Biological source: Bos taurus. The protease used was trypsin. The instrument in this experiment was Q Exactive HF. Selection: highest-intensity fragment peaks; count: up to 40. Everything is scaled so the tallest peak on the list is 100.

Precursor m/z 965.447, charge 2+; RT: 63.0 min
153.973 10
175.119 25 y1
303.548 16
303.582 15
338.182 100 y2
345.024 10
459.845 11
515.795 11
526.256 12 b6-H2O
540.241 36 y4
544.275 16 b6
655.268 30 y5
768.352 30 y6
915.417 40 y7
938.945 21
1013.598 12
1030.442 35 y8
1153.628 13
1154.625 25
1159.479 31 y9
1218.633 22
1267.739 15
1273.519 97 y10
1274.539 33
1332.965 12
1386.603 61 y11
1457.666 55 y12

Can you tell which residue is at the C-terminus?
That is arginine (R).

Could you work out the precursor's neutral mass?
Neutral mass = 2 × (m/z − 1.00728) = 1928.879 Da.

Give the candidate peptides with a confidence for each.
LGSSQALNEDFLDSDYR
Estimated probability: 99%
Also possible: none in contention